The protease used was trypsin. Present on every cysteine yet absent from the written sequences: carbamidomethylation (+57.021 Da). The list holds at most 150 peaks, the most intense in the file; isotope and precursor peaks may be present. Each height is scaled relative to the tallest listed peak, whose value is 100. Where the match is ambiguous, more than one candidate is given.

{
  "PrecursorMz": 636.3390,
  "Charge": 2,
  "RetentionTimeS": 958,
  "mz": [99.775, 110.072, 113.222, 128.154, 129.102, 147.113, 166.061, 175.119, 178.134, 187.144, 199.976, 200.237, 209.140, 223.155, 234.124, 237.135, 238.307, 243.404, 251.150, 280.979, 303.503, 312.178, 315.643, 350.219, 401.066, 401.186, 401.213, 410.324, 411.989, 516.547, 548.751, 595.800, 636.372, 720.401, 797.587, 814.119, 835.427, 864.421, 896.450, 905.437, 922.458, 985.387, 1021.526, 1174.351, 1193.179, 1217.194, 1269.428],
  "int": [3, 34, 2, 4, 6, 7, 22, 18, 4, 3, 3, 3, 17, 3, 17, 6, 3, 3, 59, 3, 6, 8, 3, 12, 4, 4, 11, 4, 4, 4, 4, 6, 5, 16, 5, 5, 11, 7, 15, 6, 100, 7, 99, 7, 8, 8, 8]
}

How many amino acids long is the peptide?
The peptide is 11 residues long.

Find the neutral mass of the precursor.
1270.663 Da [(m/z − 1.00728) × 2].

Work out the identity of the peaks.
immonium H: 110.072
y1: 175.119
internal-HV-CO: 209.140
a2: 223.155
internal-HV: 237.135
b2: 251.150
b3: 350.219
y6: 720.401
y7: 835.427
y8-NH3: 905.437
y8: 922.458
y9: 1021.526

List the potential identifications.
- IHVSDSTQTKR (near certain, 99%)